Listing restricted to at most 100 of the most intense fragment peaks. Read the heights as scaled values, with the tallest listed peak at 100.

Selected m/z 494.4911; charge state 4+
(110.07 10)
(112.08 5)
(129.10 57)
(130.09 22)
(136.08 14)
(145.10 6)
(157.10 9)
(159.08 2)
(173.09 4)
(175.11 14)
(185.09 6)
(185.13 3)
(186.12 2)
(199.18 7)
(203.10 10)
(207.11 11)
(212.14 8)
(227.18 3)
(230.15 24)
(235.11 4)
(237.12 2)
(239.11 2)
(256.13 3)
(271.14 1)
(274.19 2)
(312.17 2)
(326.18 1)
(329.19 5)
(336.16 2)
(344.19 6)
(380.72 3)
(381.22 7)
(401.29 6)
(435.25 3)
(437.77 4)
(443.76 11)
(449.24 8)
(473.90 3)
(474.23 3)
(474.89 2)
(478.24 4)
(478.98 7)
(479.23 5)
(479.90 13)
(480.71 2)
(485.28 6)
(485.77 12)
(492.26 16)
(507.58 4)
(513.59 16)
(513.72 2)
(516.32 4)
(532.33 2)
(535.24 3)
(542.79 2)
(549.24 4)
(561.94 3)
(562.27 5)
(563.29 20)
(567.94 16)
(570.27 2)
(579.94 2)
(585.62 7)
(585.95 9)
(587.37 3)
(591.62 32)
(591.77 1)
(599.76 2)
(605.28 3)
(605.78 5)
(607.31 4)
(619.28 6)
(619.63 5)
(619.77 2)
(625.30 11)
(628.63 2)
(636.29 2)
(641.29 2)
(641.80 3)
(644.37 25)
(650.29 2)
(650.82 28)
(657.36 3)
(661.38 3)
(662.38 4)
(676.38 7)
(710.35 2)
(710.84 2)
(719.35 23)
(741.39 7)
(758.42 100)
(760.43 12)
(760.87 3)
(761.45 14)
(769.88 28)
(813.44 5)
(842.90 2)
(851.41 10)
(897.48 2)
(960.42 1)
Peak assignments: 110.07 H immonium, 136.08 Y immonium, 175.11 a2, 185.09 b2-H2O, 203.10 b2, 256.13 b3-H2O, 312.17 y3-NH3, 329.19 y3, 336.16 int. TAY, 479.90 y12(3+), 492.26 y4, 513.59 y13(3+), 542.79 y9(2+), 563.29 y5, 567.94 y14(3+), 591.62 y15(3+), 607.31 y10(2+), 625.30 y16(3+), 650.29 b11(2+), 650.82 y11(2+), 676.38 y6, 710.35 y12-H2O(2+), 710.84 y12-NH3(2+), 719.35 y12(2+), 760.87 y13-H2O(2+), 769.88 y13(2+), 813.44 y7, 842.90 y14-NH3(2+), 851.41 y14(2+)
Top candidate: TTAYTHSERDHLAYGPR
Reliability: 0.99
Monoisotopic mass: 1973.9344 Da; Matched intensity: 37%; Backbone bonds with an ion: 13 of 16; Protein match: 3D domain protein (Amuc_0550, B2UP18)

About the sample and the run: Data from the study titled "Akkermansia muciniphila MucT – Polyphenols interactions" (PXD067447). The specimen is from Akkermansia muciniphila ATCC BAA-835. Sample conditions: strain: MucT (ATCC BAA-835); material: cells; medium: basal medium; treatment: vehicle control; time: 12 h. Proteolytic enzyme: trypsin. Spectra were acquired by HCD fragmentation; the instrument was Orbitrap Exploris 480.